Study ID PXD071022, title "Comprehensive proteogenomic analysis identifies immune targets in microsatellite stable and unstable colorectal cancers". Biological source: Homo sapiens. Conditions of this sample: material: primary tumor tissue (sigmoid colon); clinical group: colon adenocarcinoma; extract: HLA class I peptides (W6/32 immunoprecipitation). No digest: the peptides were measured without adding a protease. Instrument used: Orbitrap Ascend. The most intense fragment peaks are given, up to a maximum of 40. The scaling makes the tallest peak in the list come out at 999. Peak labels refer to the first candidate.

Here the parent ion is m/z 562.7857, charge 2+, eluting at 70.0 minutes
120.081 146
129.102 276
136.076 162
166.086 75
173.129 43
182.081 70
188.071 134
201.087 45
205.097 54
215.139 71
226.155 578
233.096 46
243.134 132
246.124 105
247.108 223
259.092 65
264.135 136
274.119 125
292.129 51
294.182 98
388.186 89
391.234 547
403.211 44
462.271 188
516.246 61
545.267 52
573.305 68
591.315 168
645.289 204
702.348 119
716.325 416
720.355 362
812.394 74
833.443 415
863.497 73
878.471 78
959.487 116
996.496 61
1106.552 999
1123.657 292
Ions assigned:
mz,ion
166.086,y1 +F
294.182,y2 +K
391.234,y3 +P
462.271,y4 +A
591.315,y5 +E
720.355,y6 +E
833.443,y7 +L
996.496,y8 +Y
292.129,b2 +QY
959.487,b8
573.305,y5-H2O
702.348,y6-H2O
274.119,b2-H2O
388.186,b3-NH3
516.246,b4-H2O
645.289,b5-H2O
716.325,b6-H2O
264.135,a2
201.087,internal EA
215.139,internal LE-CO
226.155,internal PK
243.134,internal LE
259.092,internal EE
120.081,immonium F
136.076,immonium Y
ID: QYLEEAPKF
Probability: 99%
Monoisotopic mass: 1123.5550 Da; Precursor error: +1.7 ppm; Explained intensity: 64%; Bond coverage: 8 of 8; From protein: Trafficking protein particle complex subunit 6A (TRAPPC6A, O75865); Residues: 111-119; Taxon: Homo sapiens; Neutral mass: 1123.557 Da; Stretches of unproven order: none